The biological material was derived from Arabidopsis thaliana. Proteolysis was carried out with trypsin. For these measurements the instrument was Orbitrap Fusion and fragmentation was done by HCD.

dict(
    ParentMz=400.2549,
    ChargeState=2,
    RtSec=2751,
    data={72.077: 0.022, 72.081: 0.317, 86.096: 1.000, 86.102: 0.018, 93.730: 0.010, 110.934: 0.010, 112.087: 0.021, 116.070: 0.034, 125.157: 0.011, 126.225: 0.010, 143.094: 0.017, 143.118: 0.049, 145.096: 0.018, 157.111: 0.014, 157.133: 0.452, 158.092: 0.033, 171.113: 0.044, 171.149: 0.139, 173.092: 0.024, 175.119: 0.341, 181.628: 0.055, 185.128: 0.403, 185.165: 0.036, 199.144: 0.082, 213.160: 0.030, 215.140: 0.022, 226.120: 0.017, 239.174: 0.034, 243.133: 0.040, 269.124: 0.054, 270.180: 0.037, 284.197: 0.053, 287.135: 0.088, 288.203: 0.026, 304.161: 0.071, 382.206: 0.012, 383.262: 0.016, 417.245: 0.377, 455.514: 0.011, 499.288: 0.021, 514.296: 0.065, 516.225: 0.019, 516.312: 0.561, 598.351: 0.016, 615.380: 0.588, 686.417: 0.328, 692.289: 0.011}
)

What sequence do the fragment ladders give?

The 2+ precursor at m/z 400.2549 corresponds to a neutral mass of 798.495 Da.

y series, C-terminal residue first, counted from water plus a proton (19.018):
y1 175.119: +156.101 = R
y2 304.161: +129.042 = E
y3 417.245: +113.084 = L/I
y4 516.312: +99.067 = V
y5 615.380: +99.068 = V
y6 686.417: +71.037 = A
The gap from the last y ion to the whole peptide (MH+) is 113.09, which corresponds to L/I

The b ions, taken from the N-terminus, build up from a proton (1.007):
b2 185.128: +184.121 = a gap that fits A + L/I (order open)
b3 284.197: +99.069 = V
b4 383.262: +99.065 = V
The gap from the last b ion to the whole peptide (MH+, less water) is 398.23, which corresponds to residues left unassigned

The matched peptide is LAVVIER, calculated mass 798.496 Da. The ladders do not distinguish L from I.

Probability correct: 0.99
Marked peaks: 72.081: V immonium, 86.096: L/I immonium, 112.087: R-NH3 immonium, 143.118: internal AV-CO, 157.133: a(2), 158.092: y(1)-NH3, 171.113: internal AV, 171.149: internal VV-CO, 175.119: y(1), 185.128: b(2), 185.165: internal VI-CO, 199.144: internal VV, 213.160: internal VI, 215.140: internal IE-CO, 243.133: internal IE, 270.180: internal AVV, 284.197: b(3), 287.135: y(2)-NH3, 304.161: y(2), 383.262: b(4), 417.245: y(3), 499.288: y(4)-NH3, 516.312: y(4), 598.351: y(5)-NH3, 615.380: y(5), 686.417: y(6)